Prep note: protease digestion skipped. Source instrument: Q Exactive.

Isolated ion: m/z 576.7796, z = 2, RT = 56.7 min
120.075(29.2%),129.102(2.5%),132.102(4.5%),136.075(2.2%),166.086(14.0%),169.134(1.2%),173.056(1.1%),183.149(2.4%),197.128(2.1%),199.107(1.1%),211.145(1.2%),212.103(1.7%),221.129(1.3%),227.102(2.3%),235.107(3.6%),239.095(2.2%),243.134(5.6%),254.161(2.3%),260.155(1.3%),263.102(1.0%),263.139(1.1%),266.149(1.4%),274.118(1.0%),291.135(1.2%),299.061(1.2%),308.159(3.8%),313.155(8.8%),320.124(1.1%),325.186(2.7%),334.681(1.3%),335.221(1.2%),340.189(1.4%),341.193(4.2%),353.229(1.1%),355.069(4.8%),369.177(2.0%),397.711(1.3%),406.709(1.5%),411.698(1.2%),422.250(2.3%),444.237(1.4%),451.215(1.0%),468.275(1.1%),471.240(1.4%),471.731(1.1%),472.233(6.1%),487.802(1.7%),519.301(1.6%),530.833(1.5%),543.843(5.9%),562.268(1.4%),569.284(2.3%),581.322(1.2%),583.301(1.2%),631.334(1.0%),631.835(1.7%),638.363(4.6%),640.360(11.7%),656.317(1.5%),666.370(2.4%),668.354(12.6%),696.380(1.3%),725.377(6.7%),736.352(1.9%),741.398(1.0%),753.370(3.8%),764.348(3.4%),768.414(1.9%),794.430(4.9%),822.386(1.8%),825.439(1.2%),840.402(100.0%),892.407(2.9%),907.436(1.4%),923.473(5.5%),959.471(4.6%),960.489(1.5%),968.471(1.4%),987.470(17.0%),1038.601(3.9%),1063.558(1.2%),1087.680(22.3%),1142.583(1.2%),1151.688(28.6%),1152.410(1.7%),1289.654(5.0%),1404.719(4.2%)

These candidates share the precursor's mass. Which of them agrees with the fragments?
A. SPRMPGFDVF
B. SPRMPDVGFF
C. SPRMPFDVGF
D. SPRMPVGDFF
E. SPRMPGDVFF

D

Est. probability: 0.99
Identified fragments:
ion	m/z
y1	166.09
y2	313.16
y8	968.47
b3	341.19
b4	472.23
b5	569.28
b6	668.35
b6++	334.68
b7	725.38
b8	840.40
b9	987.47
b8-H2O	822.39
b8-H2O++	411.70
a4	444.24
a6	640.36
a9	959.47
internal PV-CO	169.13
internal GD	173.06
internal PV	197.13
internal DF-CO	235.11
internal PR	254.16
internal DF	263.10
internal GDF	320.12
internal PVGD	369.18
internal PRMPV	581.32